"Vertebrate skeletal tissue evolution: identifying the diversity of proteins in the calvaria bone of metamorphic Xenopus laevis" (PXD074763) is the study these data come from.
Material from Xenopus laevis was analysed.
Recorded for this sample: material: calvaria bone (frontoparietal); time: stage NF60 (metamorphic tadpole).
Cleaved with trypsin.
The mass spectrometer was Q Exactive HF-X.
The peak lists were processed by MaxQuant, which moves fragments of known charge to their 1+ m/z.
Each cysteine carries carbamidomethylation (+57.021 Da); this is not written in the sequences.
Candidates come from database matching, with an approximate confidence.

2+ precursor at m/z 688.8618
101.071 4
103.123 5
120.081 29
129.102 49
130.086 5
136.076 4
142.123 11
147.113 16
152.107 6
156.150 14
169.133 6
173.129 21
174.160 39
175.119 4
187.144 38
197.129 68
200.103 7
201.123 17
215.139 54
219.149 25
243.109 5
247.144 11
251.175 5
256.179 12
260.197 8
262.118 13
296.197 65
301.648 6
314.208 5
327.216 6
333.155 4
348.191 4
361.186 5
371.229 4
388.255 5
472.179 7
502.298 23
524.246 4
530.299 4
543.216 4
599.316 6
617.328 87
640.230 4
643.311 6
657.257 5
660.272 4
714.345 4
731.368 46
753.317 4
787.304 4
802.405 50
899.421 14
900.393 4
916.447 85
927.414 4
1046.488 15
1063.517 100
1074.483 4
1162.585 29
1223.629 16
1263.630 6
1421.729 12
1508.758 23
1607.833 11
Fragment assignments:
  147.113 y1
  260.197 y2
  388.255 y3
  502.298 y4
  617.328 y5
  731.368 y6
  802.405 y7
  916.447 y8
  1063.517 y9
  1162.585 y10
  1263.630 y11
  215.139 b2
  314.208 b3
  129.102 y1-H2O
  130.086 y1-NH3
  371.229 y3-NH3
  599.316 y5-H2O
  714.345 y6-NH3
  899.421 y8-NH3
  1046.488 y9-NH3
  197.129 b2-H2O
  296.197 b3-H2O
  187.144 a2
  173.129 internal TV-CO
  201.123 internal TV
  219.149 internal VF-CO
  243.109 internal NQ
  247.144 internal VF
  262.118 internal FN
  333.155 internal FNA
  348.191 internal TVF
  361.186 internal VFN
  472.179 internal NDNQ
  101.071 Q immonium
  120.081 F immonium
Likeliest peptide: LTVFNANDNQIK
Certainty: secure
Mods: none
Calculated mass: 1375.7096 Da
Mass error: -0.4 ppm
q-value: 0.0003
Protein match: Mimecan (ogn.S, Q66KZ5)
Position in protein: 182-193
Residues the ladder does not order: none